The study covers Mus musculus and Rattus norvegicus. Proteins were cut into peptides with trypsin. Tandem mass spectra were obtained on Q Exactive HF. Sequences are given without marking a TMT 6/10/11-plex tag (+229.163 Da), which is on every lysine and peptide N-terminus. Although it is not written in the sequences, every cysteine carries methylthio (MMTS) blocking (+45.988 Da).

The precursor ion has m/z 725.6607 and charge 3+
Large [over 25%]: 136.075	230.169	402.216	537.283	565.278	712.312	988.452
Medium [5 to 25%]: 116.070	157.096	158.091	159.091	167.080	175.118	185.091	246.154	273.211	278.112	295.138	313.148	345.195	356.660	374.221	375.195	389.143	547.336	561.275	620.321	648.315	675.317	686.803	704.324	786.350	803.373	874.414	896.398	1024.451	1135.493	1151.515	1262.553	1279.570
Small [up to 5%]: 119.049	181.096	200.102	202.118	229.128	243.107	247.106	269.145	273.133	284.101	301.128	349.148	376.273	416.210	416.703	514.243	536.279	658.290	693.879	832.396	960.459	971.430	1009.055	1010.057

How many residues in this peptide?
It has 16 residues.

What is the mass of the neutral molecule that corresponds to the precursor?
It comes to 2173.960 Da, via (m/z − 1.00728) × 3.

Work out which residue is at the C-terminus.
Residue: arginine (R).

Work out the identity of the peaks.
565.278	b(3)
712.312	b(4)
537.283	a(3)
402.216	b(2)
136.075	Imm-Y
230.169	intact tag
988.452	y(8)
1151.515	y(9)
648.315	b(4)-CH4SO
246.154	y(2)
345.195	b(1)
874.414	y(7)
175.118	y(1)
159.091	Imm-W
803.373	y(6)
157.096	internal PS-CO
158.091	y(1)-NH3
1279.570	y(10)
675.317	y(5)
1024.451	b(7)
375.195	y(3)
374.221	a(2)
278.112	internal YN
313.148	internal PSQ
295.138	internal PSQ-H2O
561.275	y(4)
896.398	b(6)
786.350	y(6)-NH3
167.080	internal PS-H2O
704.324	precursor-CH4SO^3
1262.553	y(10)-NH3
185.091	internal PS
971.430	y(8)-NH3
301.128	internal NW
832.396	b(6)-CH4SO
658.290	y(5)-NH3
229.128	y(2)-NH3
349.148	internal YNA
960.459	b(7)-CH4SO
200.102	internal AQ
273.133	internal NW-CO
243.107	internal QN

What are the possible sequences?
{"DGYM[+15.9949]PSQYNAQNWEAR": "99%"}